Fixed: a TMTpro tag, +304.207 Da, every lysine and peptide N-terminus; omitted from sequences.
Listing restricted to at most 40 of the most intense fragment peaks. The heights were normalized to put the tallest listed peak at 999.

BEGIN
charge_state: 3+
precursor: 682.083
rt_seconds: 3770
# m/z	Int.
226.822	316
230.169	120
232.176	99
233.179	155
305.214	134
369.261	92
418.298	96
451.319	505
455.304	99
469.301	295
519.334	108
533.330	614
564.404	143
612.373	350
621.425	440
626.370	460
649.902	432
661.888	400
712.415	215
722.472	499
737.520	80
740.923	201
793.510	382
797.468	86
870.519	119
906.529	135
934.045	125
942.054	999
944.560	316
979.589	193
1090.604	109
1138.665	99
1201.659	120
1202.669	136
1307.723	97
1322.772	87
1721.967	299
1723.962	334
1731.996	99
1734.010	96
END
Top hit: KAEQWATGLK (99%)
Mods: only the fixed ones
Molecular formula: C75[13C]21H157N17[15N]6O24
Backbone bonds with an ion: 8 of 9
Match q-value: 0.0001
Precursor neutral mass: 2043.227 Da
Peak identities:
305.214: cleaved tag
369.261: b1++
451.319: y1
469.301: b3++
533.330: b4++
564.404: y2
621.425: y3
626.370: b5++
661.888: b6++
712.415: b7++
722.472: y4
737.520: b1
740.923: b8++
793.510: y5
797.468: b9++
979.589: y6
1307.723: y9
1322.772: b6

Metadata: Proteolytic enzyme: trypsin. The instrument was Orbitrap Fusion Lumos.